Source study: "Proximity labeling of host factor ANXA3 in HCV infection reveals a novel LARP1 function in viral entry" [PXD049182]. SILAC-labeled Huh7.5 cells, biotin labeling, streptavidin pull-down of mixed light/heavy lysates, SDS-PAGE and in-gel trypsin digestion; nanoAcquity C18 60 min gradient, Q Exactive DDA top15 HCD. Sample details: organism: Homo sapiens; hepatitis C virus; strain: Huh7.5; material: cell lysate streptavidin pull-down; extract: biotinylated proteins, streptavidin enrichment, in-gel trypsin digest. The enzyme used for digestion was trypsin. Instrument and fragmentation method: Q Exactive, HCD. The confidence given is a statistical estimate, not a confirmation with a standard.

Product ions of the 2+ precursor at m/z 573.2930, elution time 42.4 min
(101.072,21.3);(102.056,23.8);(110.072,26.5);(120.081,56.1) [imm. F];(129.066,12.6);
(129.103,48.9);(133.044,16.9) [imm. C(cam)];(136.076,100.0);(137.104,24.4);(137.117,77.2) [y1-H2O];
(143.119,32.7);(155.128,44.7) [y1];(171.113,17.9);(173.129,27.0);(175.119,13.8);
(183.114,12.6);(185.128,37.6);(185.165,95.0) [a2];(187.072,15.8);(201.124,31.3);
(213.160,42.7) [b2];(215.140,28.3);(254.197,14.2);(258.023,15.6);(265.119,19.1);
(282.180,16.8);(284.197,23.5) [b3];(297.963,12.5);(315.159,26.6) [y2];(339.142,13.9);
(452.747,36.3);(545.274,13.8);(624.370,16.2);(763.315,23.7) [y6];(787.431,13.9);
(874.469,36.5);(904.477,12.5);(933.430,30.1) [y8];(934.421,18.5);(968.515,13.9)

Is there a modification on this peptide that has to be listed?
Yes. On the peptide: carbamidomethylation on C9 and a heavy SILAC label on K10.

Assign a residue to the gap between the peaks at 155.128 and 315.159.
Gap: 160.031 | Match: cysteine (C) with carbamidomethylation | Residue mass: 160.031

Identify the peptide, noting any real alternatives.
VIAVADDFC(cam)K(+8) [firm, 99%]

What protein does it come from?
Echinoderm microtubule-associated protein-like 4 (EML4, Q9HC35, Homo sapiens), residues 803 to 812.

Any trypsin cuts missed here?
No site was missed.

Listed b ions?
b2 and b3.

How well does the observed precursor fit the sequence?
Error in ppm: +3.2 (calculated m/z 573.2912).